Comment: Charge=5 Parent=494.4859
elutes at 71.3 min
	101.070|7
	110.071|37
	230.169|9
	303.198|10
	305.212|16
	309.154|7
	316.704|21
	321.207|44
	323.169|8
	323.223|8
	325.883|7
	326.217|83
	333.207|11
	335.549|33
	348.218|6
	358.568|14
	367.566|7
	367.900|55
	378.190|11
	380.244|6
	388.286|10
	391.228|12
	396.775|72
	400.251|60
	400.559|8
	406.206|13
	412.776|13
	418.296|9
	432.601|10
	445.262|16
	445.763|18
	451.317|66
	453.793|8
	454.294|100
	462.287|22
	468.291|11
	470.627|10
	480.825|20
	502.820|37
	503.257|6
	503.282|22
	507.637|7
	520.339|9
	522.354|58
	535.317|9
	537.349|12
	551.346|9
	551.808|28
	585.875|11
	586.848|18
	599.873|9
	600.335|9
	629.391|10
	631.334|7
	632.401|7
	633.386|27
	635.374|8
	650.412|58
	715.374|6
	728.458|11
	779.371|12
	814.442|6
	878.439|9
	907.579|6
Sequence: [TMTpro]-SK[TMTpro]T[Phospho]PPPPPQTVQAK[TMTpro] [0.95]
PTMs: a TMTpro tag on the N-terminus, a TMTpro tag on K2, phosphorylation on T3 and a TMTpro tag on K14
Molecular formula: C90[13C]21H186N21[15N]6O32P
Calculated monoisotopic mass: 2467.4021 Da
Error: -3.7 ppm
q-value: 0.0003
Annotation:
101.07	immonium Q
305.21	cleaved tag
323.17	int. PPQ
412.78	b2++
451.32	y1+
454.29	b3-H3PO4++
502.82	b4-H3PO4++
503.28	b3++
522.35	y2+
551.35	b5-H3PO4++
551.81	b4++
586.85	y8++
599.87	b6-H3PO4++
600.34	b5++
632.40	y3-H2O+
633.39	y3-NH3+
635.37	y9++
650.41	y3+
907.58	b3-H3PO4+

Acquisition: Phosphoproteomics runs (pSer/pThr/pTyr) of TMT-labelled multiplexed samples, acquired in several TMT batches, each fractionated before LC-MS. Recorded for this sample: fraction: 6. Cleavage enzyme: trypsin. Fragmented using HCD.